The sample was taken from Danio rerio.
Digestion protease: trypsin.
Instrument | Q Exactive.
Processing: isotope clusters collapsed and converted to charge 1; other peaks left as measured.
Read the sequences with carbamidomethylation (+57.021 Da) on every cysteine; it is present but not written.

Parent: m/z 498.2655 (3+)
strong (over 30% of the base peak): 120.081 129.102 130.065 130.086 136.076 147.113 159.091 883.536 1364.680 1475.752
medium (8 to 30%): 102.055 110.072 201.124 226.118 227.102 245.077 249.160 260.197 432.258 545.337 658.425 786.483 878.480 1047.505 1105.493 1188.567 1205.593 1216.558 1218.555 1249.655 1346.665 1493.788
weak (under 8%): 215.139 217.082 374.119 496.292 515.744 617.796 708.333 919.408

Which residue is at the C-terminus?
K = lysine.

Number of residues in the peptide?
11 residues in total.

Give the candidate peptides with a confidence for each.
  KDEELFREWLK, 99%

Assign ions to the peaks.
102.055 imm E
120.081 imm F
129.102 y_1-H2O
130.086 y_1-NH3
147.113 y_1
159.091 imm W
217.082 DE-CO internal
226.118 b_2-H2O
227.102 b_2-NH3
245.077 DE internal
260.197 y_2
374.119 DEE internal
496.292 y_7++
515.744 b_8-NH3++
878.480 y_6
1047.505 b_8
1216.558 b_9-NH3
1249.655 y_9
1346.665 b_10
1364.680 y_10

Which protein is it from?
Barrier-to-autointegration factor (banf1, Q6P026), residues 55 to 65.

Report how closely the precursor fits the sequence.
With a calculated m/z of 498.2647, the error comes to +1.7 ppm.

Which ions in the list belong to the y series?
y1, y2, y6, y7, y9 and y10.